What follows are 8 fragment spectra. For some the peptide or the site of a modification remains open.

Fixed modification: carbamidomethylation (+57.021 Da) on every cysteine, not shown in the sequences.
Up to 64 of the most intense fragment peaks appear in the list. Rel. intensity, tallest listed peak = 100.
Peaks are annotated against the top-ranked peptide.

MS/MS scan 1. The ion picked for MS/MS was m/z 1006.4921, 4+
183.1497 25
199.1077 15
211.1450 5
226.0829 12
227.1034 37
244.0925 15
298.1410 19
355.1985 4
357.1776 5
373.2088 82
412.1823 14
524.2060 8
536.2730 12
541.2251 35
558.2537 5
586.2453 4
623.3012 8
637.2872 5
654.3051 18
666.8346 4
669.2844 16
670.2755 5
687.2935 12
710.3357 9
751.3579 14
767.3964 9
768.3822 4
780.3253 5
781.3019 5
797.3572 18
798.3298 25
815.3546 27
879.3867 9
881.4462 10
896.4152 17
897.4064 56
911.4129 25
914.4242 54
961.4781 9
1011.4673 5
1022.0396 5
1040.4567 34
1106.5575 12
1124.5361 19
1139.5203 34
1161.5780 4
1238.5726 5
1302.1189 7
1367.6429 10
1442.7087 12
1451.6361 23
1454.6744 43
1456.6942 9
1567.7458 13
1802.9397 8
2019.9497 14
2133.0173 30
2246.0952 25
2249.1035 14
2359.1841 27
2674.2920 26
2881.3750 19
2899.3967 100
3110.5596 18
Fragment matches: 373.2088 (y3+ +PEK) | 536.2730 (y4+ +Y) | 623.3012 (y5+ +S) | 710.3357 (y6+ +S) | 797.3572 (y7+ +S) | 911.4129 (y8+ +N) | 1040.4567 (y9+ +E) | 1139.5203 (y10+ +V) | 1238.5726 (y11+ +V) | 1367.6429 (y12+ +E) | 1454.6744 (y13+ +S) | 1567.7458 (y14+ +I) | 2019.9497 (y18+) | 2133.0173 (y19+ +I) | 2246.0952 (y20+ +L) | 2359.1841 (y21+ +I) | 2899.3967 (y26+) | 244.0925 (b2+ +EN) | 357.1776 (b3+ +I) | 586.2453 (b5+ +DN) | 687.2935 (b6+ +T) | 815.3546 (b7+ +Q) | 914.4242 (b8+ +V) | 1011.4673 (b9+ +P) | 1442.7087 (b26++) | 355.1985 (y3-H2O+) | 2881.3750 (y26-H2O+) | 226.0829 (b2-H2O+) | 669.2844 (b6-H2O+) | 670.2755 (b6-NH3+) | 798.3298 (b7-NH3+) | 896.4152 (b8-H2O+) | 897.4064 (b8-NH3+) | 1106.5575 (b10-H2O+) | 558.2537 (a5+) | 183.1497 (internal PI-CO) | 199.1077 (internal PE-CO) | 211.1450 (internal PI) | 227.1034 (internal PE) | 298.1410 (internal PEA) | 412.1823 (internal PEAN) | 541.2251 (internal PEANE) | 654.3051 (internal PEANEI)
Top candidate: ENIDNTQVPIPEANEILINSNHISEVVENSSSYPEK (prob. 99%)
Theoretical neutral mass: 4021.9393 Da
Precursor error: +0.0 ppm
Bond coverage: 24 of 35
Protein match: Uncharacterized protein LOC113497167 isoform X1 (LOC113497167, A0A7E5VVL1)
Location: 206-241
Organism: Trichoplusia ni

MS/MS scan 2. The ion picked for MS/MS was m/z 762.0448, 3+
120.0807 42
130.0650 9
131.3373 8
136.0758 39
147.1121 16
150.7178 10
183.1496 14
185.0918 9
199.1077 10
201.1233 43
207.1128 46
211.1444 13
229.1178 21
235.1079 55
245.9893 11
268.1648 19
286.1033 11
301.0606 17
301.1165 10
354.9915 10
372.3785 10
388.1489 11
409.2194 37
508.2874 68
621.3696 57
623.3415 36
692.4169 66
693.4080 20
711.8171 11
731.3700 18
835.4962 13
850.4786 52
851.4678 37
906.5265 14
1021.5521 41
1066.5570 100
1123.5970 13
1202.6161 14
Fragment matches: 409.2194 (y3+ +FSR) | 508.2874 (y4+ +V) | 621.3696 (y5+ +L) | 850.4786 (y8+ +SAA) | 1066.5570 (y10+ +SE) | 235.1079 (b2+ +AY) | 207.1128 (a2+) | 185.0918 (internal PS) | 199.1077 (internal TP) | 201.1233 (internal LS) | 120.0807 (F immonium) | 136.0758 (Y immonium)
Top candidate: AYVGNTPSWELSESAALVFSR (prob. 90%)
Theoretical neutral mass: 2283.1172 Da
Precursor error: -2.0 ppm
Bond coverage: 6 of 20
Protein match: PC4 and SFRS1-interacting protein isoform X1 (LOC113504271, A0A7E5WNH3)
Location: 445-465
Organism: Trichoplusia ni

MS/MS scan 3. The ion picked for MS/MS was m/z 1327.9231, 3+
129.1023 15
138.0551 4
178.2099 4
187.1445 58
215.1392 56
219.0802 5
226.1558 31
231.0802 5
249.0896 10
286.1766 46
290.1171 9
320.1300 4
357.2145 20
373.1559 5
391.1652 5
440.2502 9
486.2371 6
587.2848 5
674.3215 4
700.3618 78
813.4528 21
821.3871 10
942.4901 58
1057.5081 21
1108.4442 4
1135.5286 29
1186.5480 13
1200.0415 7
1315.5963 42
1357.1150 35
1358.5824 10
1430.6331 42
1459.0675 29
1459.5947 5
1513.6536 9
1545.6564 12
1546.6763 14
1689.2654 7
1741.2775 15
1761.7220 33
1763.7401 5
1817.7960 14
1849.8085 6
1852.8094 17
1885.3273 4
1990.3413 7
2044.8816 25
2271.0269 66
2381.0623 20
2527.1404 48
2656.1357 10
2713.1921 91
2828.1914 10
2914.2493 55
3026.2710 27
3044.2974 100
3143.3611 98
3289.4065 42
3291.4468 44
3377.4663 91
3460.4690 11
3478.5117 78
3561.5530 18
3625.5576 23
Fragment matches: 700.3618 (y6+) | 813.4528 (y7+ +L) | 942.4901 (y8+ +E) | 1057.5081 (y9+ +D) | 1186.5480 (y10+ +E) | 1315.5963 (y11+ +E) | 1430.6331 (y12+ +D) | 1545.6564 (y13+ +D) | 1761.7220 (y15+ +SE) | 2044.8816 (y18+ +PSV) | 1135.5286 (y20++ +PK) | 1200.0415 (y21++ +E) | 2527.1404 (y23+ +GA) | 2656.1357 (y24+ +E) | 2713.1921 (y25+ +G) | 1357.1150 (y25++) | 2828.1914 (y26+ +D) | 3044.2974 (y28+ +ES) | 3143.3611 (y29+ +V) | 3377.4663 (y31+ +SF) | 3478.5117 (y32+ +T) | 3625.5576 (y33+ +M[Oxidation]) | 215.1392 (b2+ +TL) | 286.1766 (b3+ +A) | 357.2145 (b4+ +A) | 2381.0623 (y21-H2O+) | 3026.2710 (y28-H2O+) | 1513.6536 (y28-H2O++) | 3460.4690 (y32-H2O+) | 3561.5530 (y33-CH4SO+) | 440.2502 (b5-CH4SO+) | 486.2371 (b5-H2O+) | 587.2848 (b6-H2O+) | 674.3215 (b7-H2O+) | 821.3871 (b8-H2O+) | 1852.8094 (b35-NH3++) | 187.1445 (a2+) | 219.0802 (internal AM[Oxidation]) | 226.1558 (internal PK) | 231.0802 (internal M[Oxidation]T-H2O) | 249.0896 (internal M[Oxidation]T) | 290.1171 (internal AAM[Oxidation]) | 320.1300 (internal AM[Oxidation]T) | 391.1652 (internal AAM[Oxidation]T)
Top candidate: TLAAM[Oxidation]TSFVESDGEGAEPKPSVSEDDEEDELPARDEL (prob. 99%)
Theoretical neutral mass: 3980.7481 Da
Precursor error: -0.2 ppm
Bond coverage: 23 of 36
Protein match: Protein disulfide-isomerase (LOC113501048, A0A7E5WAY7)
Location: 458-494
Organism: Trichoplusia ni

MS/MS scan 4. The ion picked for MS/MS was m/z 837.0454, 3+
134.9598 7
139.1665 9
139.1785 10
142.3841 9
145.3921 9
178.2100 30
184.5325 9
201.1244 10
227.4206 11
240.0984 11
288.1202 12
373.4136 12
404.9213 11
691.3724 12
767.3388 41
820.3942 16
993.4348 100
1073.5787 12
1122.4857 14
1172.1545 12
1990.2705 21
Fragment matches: 767.3388 (y7+) | 993.4348 (y9+ +PE) | 1122.4857 (y10+ +E) | 201.1244 (b2+ +SL) | 288.1202 (internal SAE)
Top candidate: SLLQDNNLMETQEPESMSSAER (prob. 60%)

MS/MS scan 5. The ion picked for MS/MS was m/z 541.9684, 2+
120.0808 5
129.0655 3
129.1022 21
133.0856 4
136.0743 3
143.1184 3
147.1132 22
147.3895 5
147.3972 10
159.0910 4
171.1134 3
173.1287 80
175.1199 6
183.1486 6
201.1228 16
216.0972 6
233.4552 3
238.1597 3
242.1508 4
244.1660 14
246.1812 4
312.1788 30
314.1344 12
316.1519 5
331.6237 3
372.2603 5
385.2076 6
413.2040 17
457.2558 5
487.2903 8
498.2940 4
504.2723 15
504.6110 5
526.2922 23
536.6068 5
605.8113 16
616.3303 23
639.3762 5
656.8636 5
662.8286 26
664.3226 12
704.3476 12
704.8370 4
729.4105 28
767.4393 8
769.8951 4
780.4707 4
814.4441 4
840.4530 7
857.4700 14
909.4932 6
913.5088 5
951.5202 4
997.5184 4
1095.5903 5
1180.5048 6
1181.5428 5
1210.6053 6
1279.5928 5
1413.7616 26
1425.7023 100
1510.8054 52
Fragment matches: no assignments
Top candidate: no confident match

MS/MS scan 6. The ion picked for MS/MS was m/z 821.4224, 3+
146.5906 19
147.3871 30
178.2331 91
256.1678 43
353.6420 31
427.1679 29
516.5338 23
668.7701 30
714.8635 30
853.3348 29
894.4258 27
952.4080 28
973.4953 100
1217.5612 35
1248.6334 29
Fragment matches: 853.3348 (b8+) | 952.4080 (b9+ +V)
Top candidate: SYTGPDTMVKPRTSPPKVTM[Oxidation]PR (prob. 30%) or SYTGPDTM[Oxidation]VKPRTSPPKVTMPR (prob. 10%)

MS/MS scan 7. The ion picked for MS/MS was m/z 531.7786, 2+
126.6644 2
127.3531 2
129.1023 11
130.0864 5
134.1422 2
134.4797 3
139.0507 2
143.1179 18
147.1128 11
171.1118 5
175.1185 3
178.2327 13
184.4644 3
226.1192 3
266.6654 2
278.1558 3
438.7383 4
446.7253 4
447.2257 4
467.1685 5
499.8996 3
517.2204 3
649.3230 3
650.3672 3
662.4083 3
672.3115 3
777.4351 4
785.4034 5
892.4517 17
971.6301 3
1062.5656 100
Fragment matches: 147.1128 (y1+ +K) | 278.1558 (y2+ +M) | 649.3230 (y5+ +EEL) | 892.4517 (y7+ +DK) | 446.7253 (y7++) | 171.1118 (b2+ +GL) | 672.3115 (b6+) | 785.4034 (b7+ +L) | 129.1023 (y1-H2O+) | 130.0864 (y1-NH3+) | 143.1179 (a2+) | 447.2257 (y7++ 13C)
Top candidate: GLDKEELMK (prob. 85%)
Theoretical neutral mass: 1061.5427 Da
Precursor error: -0.0 ppm
Bond coverage: 5 of 8
Protein match: tRNA pseudouridine(38/39) synthase (LOC113502512, A0A7E5WID7)
Location: 13-21
Organism: Trichoplusia ni

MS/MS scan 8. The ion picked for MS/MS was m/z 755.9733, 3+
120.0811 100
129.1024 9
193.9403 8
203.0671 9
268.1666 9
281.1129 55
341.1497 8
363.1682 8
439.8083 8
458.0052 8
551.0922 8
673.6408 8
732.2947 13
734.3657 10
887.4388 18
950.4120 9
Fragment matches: no assignments
Top candidate: KDTDSYYQRM[Oxidation]QCDHCSR (prob. 30%) or KEEKEEEESDDDM[Oxidation]GFGLFD selected as M+1 (prob. 25%)

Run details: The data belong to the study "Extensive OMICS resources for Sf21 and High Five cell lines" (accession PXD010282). Species in the dataset: Spodoptera frugiperda and Trichoplusia ni. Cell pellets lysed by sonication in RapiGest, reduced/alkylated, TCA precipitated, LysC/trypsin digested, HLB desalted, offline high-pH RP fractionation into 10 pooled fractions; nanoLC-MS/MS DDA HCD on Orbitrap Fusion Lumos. The protein sample was treated with trypsin for digestion. These are deconvoluted peaks, so an ion of higher charge, the precursor included, can appear at its 1+ m/z.